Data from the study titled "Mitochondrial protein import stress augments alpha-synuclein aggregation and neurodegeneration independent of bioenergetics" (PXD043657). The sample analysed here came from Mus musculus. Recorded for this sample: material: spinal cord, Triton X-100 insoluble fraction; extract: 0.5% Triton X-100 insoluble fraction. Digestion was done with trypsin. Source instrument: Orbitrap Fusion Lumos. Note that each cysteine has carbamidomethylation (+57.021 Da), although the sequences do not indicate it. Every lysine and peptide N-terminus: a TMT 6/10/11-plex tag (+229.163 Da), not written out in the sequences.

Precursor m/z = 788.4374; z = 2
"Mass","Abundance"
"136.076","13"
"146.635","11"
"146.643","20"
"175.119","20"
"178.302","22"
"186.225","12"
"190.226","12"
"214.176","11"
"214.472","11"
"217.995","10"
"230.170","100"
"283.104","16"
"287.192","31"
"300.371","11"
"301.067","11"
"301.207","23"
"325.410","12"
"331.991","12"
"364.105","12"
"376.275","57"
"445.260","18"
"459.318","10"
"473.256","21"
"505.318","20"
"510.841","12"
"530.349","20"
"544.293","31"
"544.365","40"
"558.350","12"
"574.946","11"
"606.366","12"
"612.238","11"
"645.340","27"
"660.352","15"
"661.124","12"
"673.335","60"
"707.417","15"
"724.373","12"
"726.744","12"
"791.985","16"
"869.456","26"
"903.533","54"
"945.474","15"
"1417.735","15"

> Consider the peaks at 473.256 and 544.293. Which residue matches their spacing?
Observed difference: 71.037. Matching residue: alanine (A). Residue mass: 71.037.

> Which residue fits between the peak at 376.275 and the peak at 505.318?
Gap of 129.043 observed, consistent with residue mass 129.043 for glutamate (E).

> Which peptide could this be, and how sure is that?
GGEAEPVTTEK
Est. probability: 99%

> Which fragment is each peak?
230.17 (whole tag) | 287.19 (b1+) | 376.28 (y1+) | 445.26 (a3+) | 473.26 (b3+) | 505.32 (y2+) | 544.29 (b4+) | 606.37 (y3+) | 645.34 (y10++) | 673.34 (b5+) | 707.42 (y4+) | 869.46 (b7+) | 903.53 (y6+)

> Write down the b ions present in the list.
b1, b3, b4, b5 and b7.

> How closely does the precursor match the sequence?
That is an error of +2.9 ppm, since the calculated m/z is 788.4351.

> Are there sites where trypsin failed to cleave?
Zero missed sites.

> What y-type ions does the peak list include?
y1, y2, y3, y4, y6 and y10.